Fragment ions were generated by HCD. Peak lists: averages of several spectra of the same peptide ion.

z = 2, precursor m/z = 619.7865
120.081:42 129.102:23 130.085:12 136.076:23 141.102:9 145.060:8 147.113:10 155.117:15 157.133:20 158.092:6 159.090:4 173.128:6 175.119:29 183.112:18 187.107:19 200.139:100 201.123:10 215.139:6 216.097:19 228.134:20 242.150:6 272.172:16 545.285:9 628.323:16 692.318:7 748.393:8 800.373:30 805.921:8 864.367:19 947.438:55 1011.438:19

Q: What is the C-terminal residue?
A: R, arginine.

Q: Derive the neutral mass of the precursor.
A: 1237.558 Da, which is the difference m/z − 1.00728 multiplied by 2.

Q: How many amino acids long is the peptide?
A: It contains 10 residues.

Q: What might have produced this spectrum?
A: NIFGDM(+15.99)LC(+57.02)PR
P(correct): 0.99
Also possible: n/a

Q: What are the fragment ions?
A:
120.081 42 F immonium
129.102 23 unassigned
130.085 12 unassigned
136.076 23 unassigned
141.102 9 unassigned
145.060 8 unassigned
147.113 10 unassigned
155.117 15 unassigned
157.133 20 unassigned
158.092 6 y1-NH3
159.090 4 unassigned
173.128 6 unassigned
175.119 29 y1
183.112 18 unassigned
187.107 19 unassigned
200.139 100 a2
201.123 10 unassigned
215.139 6 unassigned
216.097 19 unassigned
228.134 20 b2
242.150 6 unassigned
272.172 16 y2
545.285 9 y4
628.323 16 y5-CH4SO
692.318 7 y5
748.393 8 unassigned
800.373 30 y7-CH4SO
805.921 8 unassigned
864.367 19 y7
947.438 55 y8-CH4SO
1011.438 19 y8

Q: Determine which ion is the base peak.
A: The ion observed at m/z 200.139 is a2. It represents the first 2 residues (NI), charge 1+, minus CO.

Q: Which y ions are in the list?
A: y1, y2, y4, y5, y7 and y8.